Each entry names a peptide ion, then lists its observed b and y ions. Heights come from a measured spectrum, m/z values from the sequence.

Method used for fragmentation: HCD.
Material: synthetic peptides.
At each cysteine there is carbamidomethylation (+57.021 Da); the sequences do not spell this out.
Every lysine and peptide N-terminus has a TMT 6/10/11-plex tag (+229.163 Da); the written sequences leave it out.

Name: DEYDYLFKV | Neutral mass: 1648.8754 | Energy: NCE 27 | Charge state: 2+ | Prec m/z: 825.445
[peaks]
(345.197,0.23) b1
(474.240,0.32) b2
(475.344,0.23) y2
(622.413,0.24) y3
(637.303,0.10) b3
(735.497,0.11) y4
(752.330,0.88) b4
(766.906,1.00) b8++
(898.560,0.65) y5
(915.393,0.15) b5
(1013.587,0.11) y6
(1175.546,0.11) b7
(1176.650,0.12) y7
(1305.693,0.11) y8

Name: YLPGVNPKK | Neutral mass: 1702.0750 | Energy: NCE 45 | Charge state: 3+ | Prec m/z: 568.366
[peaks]
(376.276,0.37) y1
(393.234,1.00) b1
(415.797,0.20) y3++
(472.818,0.10) y4++
(506.318,0.46) b2
(522.352,0.03) y5++
(550.863,0.04) y6++
(599.390,0.23) y7++
(603.370,0.01) b3
(655.932,0.02) y8++
(660.392,0.14) b4
(733.534,0.04) y2
(759.460,0.05) b5
(830.586,0.17) y3
(873.503,0.07) b6
(944.629,0.07) y4
(1100.719,0.02) y6
(1197.772,0.04) y7

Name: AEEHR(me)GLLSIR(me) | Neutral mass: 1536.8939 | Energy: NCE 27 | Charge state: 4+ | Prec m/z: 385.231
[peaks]
(189.135,0.22) y1
(195.129,0.03) y3++
(251.671,0.04) y4++
(289.494,0.10) b5+++
(301.207,0.10) b1
(302.219,0.21) y2
(308.501,0.17) b6+++
(327.210,0.09) y8+++
(346.196,0.19) b7+++
(348.679,0.03) b4++
(370.224,0.05) y9+++
(383.891,0.04) b8+++
(389.251,1.00) y3
(413.239,0.01) y10+++
(421.782,0.12) y7++
(430.250,0.25) b2
(433.738,0.04) b5++
(462.248,0.20) b6++
(490.312,0.23) y8++
(502.335,0.19) y4
(518.790,0.79) b7++
(554.833,0.05) y9++
(559.292,0.10) b3
(575.333,0.11) b8++
(618.849,0.03) b9++
(619.354,0.03) y10++
(672.440,0.03) y6